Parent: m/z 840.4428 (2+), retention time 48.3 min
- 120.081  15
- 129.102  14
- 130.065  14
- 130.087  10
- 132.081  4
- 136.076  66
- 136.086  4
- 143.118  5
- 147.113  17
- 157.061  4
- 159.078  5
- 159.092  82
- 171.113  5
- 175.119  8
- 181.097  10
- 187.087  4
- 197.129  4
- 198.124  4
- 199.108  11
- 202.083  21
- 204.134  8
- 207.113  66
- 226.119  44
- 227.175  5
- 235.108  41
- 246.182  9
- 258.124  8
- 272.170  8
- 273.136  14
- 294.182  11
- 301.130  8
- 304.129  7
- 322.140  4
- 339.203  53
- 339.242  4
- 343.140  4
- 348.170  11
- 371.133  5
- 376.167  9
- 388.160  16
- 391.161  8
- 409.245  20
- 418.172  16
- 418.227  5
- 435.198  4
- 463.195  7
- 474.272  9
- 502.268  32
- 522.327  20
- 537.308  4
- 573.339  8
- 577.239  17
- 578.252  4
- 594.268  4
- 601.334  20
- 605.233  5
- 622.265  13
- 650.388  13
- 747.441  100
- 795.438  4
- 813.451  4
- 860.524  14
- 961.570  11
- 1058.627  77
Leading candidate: AYSNWPTIPQLYVK
Confidence: 99%
Monoisotopic mass: 1678.8719 Da; Protein: Glutaredoxin (grxD, A0ABX6EJC5); Protein positions: 65-78; Observed mass: 1678.871 Da; Residues the ladder does not order: A1-Y2, N4-W5
Labelled peaks: y6 (747.44); imm(W) (159.09); y9 (1058.63); a2 (207.11); imm(Y) (136.08); internal-IPQ (339.20); internal-PQ (226.12); b2 (235.11); internal-PQLY (502.27); internal-SN (202.08); internal-PQLYV (601.33); y3 (409.25); y4 (522.33); y1 (147.11); b4-H2O (418.17); internal-SNW (388.16); internal-NW-CO (273.14); y1-H2O (129.10); y7 (860.52); y5 (650.39); b5 (622.27); y8 (961.57); internal-PT (199.11); y1-NH3 (130.09); internal-PT-H2O (181.10); y2 (246.18); internal-NW (301.13); b3-H2O (304.13); b5-NH3 (605.23); internal-PT-CO (171.11); internal-PTIPQ (537.31); a5 (594.27); internal-PQ-CO (198.12); b3 (322.14)

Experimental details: Recorded for this sample: organism: bioreactor microbial community (Methylocystis, Pseudoxanthomonas, Meiothermus); treatment: methane with selenate as electron acceptor. Digestion protease: trypsin. The instrument was Q Exactive Plus, and the fragmentation method was HCD.